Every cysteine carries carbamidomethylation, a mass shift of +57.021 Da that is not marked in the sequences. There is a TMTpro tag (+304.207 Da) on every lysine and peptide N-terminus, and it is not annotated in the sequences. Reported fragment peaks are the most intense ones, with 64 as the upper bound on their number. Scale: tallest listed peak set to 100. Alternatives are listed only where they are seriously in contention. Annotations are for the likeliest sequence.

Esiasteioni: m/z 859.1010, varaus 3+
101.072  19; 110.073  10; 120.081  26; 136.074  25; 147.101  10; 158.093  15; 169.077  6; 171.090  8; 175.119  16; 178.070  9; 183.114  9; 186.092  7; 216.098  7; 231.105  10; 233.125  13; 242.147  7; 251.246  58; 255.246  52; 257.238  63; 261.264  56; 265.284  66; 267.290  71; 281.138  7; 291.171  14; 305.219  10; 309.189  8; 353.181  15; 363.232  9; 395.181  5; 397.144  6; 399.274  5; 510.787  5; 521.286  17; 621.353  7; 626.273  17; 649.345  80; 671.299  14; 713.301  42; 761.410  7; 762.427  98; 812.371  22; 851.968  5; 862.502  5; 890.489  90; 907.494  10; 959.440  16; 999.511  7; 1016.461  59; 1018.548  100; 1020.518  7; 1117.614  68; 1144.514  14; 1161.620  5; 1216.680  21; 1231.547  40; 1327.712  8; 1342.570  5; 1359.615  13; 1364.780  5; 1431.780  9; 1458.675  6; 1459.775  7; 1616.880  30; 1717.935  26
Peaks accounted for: {"y1 +R": 175.119, "y4 +YCQ": 626.273, "y5 +S": 713.301, "y6 +V": 812.371, "y7 +F": 959.440, "y8 +G": 1016.461, "y9 +Q": 1144.514, "y10 +S": 1231.547, "y11 +Q": 1359.615, "y12 +V": 1458.675, "b2 +SE": 521.286, "b3 +Q": 649.345, "b4 +L": 762.427, "b5 +Q": 890.489, "b6 +Q": 1018.548, "b7 +V": 1117.614, "b8 +V": 1216.680, "b10 +QS": 1431.780, "b12 +QG": 1616.880, "y1-NH3": 158.093, "y11-NH3": 1342.570, "y11-H2O^2": 671.299, "b9-NH3": 1327.712, "a3": 621.353, "int(QS)": 216.098, "imm(Q)": 101.072, "imm(F)": 120.081, "imm(Y)": 136.074}
Ranked matches:
#1 SEQLQQVVQSQGFVSYCQR: firm
Mods: only the fixed ones | Chemical formula: C104[13C]7H176N30[15N]2O36S | Monoisotopic mass: 2574.2821 Da | Precursor mass error: -0.4 ppm | Backbone bonds with an ion: 15 of 18 | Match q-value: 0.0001 | Observed mass: 2574.281 Da

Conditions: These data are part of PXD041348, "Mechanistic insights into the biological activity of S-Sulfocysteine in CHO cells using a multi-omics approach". The biological material was derived from Cricetulus griseus. Sample details: run type: fraction series; strain: CHO-K1 GS; material: cells; extract: tryptic peptides, high pH reversed-phase fraction; fraction: fraction 3. The digesting enzyme was trypsin. Acquired on timsTOF Pro.